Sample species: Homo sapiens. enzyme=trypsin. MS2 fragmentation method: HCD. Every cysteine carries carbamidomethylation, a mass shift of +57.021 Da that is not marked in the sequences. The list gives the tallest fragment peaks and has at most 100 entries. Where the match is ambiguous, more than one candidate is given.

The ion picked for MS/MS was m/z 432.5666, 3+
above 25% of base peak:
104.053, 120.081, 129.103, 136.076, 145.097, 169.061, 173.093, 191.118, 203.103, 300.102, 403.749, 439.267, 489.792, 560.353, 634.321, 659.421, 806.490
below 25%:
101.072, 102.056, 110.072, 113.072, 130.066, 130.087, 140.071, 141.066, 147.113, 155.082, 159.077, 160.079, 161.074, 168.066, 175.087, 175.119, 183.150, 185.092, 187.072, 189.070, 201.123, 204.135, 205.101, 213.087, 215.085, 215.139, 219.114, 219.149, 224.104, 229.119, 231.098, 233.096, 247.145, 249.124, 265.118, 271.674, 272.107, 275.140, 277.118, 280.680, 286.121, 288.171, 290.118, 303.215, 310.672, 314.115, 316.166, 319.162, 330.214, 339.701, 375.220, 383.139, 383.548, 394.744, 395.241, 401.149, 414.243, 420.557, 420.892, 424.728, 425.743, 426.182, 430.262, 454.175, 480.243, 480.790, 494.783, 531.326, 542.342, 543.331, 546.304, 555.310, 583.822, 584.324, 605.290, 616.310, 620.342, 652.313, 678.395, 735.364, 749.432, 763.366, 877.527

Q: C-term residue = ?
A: K, that is, lysine.

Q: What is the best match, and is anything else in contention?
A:
1. EGMTAFVEKRK (confident)

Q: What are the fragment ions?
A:
| m/z | ion |
|---|---|
| 102.056 | a1 |
| 104.053 | Imm-M |
| 120.081 | Imm-F |
| 129.103 | y1-H2O |
| 130.087 | y1-NH3 |
| 145.097 | internal TA-CO |
| 147.113 | y1 |
| 155.082 | internal TA-H2O |
| 159.077 | a2 |
| 161.074 | internal GM-CO |
| 169.061 | b2-H2O |
| 173.093 | internal TA |
| 187.072 | b2 |
| 189.070 | internal GM |
| 191.118 | internal AF-CO |
| 201.123 | internal VE-CO |
| 205.101 | internal MT-CO |
| 215.085 | internal MT-H2O |
| 219.114 | internal AF |
| 219.149 | internal FV-CO |
| 229.119 | internal VE |
| 233.096 | internal MT |
| 247.145 | internal FV |
| 271.674 | y4-H2O++ |
| 280.680 | y4++ |
| 290.118 | a3 |
| 300.102 | b3-H2O |
| 303.215 | y2 |
| 330.214 | y5++ |
| 394.744 | y6-H2O++ |
| 401.149 | b4-H2O |
| 403.749 | y6++ |
| 430.262 | y7-H2O++ |
| 439.267 | y7++ |
| 480.790 | y8-H2O++ |
| 489.792 | y8++ |
| 542.342 | y4-H2O |
| 543.331 | y4-NH3 |
| 546.304 | y9-H2O++ |
| 555.310 | y9++ |
| 560.353 | y4 |
| 583.822 | y10++ |
| 584.324 | y10++ isotope |
| 659.421 | y5 |
| 806.490 | y6 |
| 877.527 | y7 |

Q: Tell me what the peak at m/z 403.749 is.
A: The signal at m/z 403.749 corresponds to y6++, namely the last 6 residues (FVEKRK), charge 2+.